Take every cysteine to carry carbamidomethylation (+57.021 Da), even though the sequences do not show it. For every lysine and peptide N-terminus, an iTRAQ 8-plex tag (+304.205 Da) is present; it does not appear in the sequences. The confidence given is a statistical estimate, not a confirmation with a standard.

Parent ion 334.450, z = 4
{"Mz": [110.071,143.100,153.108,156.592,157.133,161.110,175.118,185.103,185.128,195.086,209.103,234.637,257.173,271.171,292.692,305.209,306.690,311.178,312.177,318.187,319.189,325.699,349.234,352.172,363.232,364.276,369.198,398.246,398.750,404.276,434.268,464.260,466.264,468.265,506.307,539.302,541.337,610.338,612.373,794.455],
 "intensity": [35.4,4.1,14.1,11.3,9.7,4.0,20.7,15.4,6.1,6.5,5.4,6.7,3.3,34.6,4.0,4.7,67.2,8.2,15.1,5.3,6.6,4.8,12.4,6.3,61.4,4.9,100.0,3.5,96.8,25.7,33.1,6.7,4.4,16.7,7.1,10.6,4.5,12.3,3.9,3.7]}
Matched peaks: y1+ = 175.118; y2+ = 312.177; y2++ = 156.592; y3+ = 369.198; y3++ = 185.103; y4+ = 468.265; y4++ = 234.637; y5+ = 539.302; y6+ = 610.338; y8+ = 794.455; y9++ = 466.264; y9+++ = 311.178; b1+ = 404.276; b2+ = 541.337; b2++ = 271.171; b3+ = 612.373; b3++ = 306.690; b4++ = 363.232; b5++ = 398.750; b6++ = 434.268; y3-NH3+ = 352.172; int AL-CO = 157.133; int AL = 185.128; int GH = 195.086; int HA = 209.103; immonium H = 110.071; tag ion = 305.209
Proposed sequence: VHALAAVGHR (confidence 90%)
PTMs: only the fixed ones | Theoretical neutral mass: 1333.7886 Da | Observed mass: 1333.771 Da | Order not fixed by the main ion series: none

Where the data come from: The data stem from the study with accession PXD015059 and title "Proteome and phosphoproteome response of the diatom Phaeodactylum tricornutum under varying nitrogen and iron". Sampled organism(s): Phaeodactylum tricornutum. The diatom Phaeodactylum tricornutum was grown under varying iron levels over a diel cycle, or under short-term nitrogen changes with different nitrogen sources. The proteome and phosphoproteome were profiled with iTRAQ labelling to find phosphorylation changes tied to nutrient status. Experimental condition: material: cells. Proteolysis: trypsin. Instrument of acquisition: LTQ Orbitrap Velos.